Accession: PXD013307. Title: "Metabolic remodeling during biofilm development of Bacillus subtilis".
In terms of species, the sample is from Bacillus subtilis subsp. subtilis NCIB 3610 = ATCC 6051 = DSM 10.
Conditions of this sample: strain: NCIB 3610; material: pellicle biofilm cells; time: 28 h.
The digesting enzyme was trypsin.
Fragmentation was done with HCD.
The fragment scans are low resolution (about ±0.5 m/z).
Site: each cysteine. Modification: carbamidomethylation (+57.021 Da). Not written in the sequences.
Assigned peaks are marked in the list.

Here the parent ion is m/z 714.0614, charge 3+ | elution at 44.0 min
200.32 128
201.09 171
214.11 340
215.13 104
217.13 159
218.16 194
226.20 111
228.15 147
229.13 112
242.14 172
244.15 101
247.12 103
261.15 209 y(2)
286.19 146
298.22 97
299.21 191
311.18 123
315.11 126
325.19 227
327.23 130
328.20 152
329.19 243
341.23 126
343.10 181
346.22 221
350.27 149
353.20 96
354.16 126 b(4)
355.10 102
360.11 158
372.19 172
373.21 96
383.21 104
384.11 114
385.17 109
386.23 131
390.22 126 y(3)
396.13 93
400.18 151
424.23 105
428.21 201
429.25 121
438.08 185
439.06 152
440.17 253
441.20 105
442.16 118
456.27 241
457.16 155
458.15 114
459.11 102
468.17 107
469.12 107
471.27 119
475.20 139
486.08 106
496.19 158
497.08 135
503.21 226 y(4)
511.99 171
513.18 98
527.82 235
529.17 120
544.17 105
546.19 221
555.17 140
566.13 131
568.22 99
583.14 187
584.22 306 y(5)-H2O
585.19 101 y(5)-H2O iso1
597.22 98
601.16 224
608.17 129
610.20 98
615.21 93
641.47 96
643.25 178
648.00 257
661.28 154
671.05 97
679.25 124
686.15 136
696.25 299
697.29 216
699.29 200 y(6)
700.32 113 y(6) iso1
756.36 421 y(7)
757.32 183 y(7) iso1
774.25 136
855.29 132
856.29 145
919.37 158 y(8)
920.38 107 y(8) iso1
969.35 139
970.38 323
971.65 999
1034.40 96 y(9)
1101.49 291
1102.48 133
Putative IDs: {"AQPGSTIKPILDYGPVIENK": "high, 99%"}
Precursor mass error: +2.2 ppm
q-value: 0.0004
Protein match: Penicillin-binding protein 1A/1B (ponA, P39793)
Position in protein: 386-405
Taxon: Bacillus subtilis
Observed mass: 2139.162 Da
Residues the ladder does not order: A1-G4, S5-L11, P15-V16, N19-K20